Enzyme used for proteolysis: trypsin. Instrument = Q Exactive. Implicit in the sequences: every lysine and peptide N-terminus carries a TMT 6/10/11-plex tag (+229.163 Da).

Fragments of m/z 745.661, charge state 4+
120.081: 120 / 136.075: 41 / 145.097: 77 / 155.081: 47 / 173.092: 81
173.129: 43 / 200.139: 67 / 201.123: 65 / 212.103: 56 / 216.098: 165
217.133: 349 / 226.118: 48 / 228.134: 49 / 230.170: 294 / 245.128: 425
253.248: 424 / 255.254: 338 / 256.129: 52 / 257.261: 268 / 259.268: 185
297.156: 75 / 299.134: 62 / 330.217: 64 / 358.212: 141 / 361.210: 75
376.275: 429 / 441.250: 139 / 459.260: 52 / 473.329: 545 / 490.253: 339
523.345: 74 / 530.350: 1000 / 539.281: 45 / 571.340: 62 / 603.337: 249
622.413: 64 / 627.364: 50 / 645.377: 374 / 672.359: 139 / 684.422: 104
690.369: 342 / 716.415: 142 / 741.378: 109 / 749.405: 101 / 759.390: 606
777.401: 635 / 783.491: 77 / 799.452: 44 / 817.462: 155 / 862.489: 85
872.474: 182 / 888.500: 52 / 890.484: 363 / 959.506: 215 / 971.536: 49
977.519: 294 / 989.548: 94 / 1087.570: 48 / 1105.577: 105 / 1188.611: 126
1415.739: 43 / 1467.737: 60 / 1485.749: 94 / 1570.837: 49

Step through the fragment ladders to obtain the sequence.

The precursor is at m/z 745.661, its charge is 4+, and its neutral mass is 2978.615 Da.

In the y series, reading runs from the C-terminus and begins at water plus a proton (19.018):
y1 376.275: +357.257 = K(+229.16)
y2 473.329: +97.054 = P
y3 530.350: +57.021 = G
y4 645.377: +115.027 = D
y5 716.415: +71.038 = A
y6 817.462: +101.047 = T
y7 888.500: +71.038 = A
y8 989.548: +101.048 = T
The last y ion falls 1990.07 short of MH+, which corresponds to a stretch that the mass alone does not identify

b ions read from the N-terminal end; the starting point is a proton (1.007):
b1 361.210: +360.203 = M with the terminal +229.16
b2 490.253: +129.043 = E
b3 603.337: +113.084 = L/I
b4 690.369: +87.032 = S
b5 777.401: +87.032 = S
b6 890.484: +113.083 = L/I
b7 977.519: +87.035 = S
b8 1105.577: +128.058 = Q

Across the two ladders, b 1105.577 to the complement of y 989.548: 885.50 = a stretch that the mass alone does not identify

What the steps support is MELSSLSQ[885.50 Da]TATADGPK; they leave the rest open. Leu and Ile weigh the same, so both are written L.

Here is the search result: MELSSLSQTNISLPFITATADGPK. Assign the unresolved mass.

TNISLPFI accounts for the 885.50 gap (calc. 885.496).
The whole peptide comes to 2978.604 Da, against 2978.615 measured.

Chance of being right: 99%
Fragment ions:
m/z 120.081: Imm-F
m/z 145.097: internal TA-CO
m/z 155.081: internal GP
m/z 173.092: internal TA
m/z 173.129: internal LS-CO
m/z 200.139: internal NI-CO
m/z 201.123: internal LS
m/z 216.098: internal SQ
m/z 217.133: internal PF-CO
m/z 228.134: internal NI
m/z 230.170: cleaved tag
m/z 245.128: internal PF
m/z 358.212: internal LPF
m/z 361.210: b1
m/z 376.275: y1
m/z 459.260: internal PFIT
m/z 473.329: y2
m/z 490.253: b2
m/z 530.350: y3
m/z 603.337: b3
m/z 627.364: y4-H2O
m/z 645.377: y4
m/z 672.359: b4-H2O
m/z 690.369: b4
m/z 716.415: y5
m/z 749.405: a5
m/z 759.390: b5-H2O
m/z 777.401: b5
m/z 799.452: y6-H2O
m/z 817.462: y6
m/z 862.489: a6
m/z 872.474: b6-H2O
m/z 888.500: y7
m/z 890.484: b6
m/z 959.506: b7-H2O
m/z 971.536: y8-H2O
m/z 977.519: b7
m/z 989.548: y8
m/z 1087.570: b8-H2O
m/z 1105.577: b8
m/z 1188.611: b9-H2O
m/z 1415.739: b11-H2O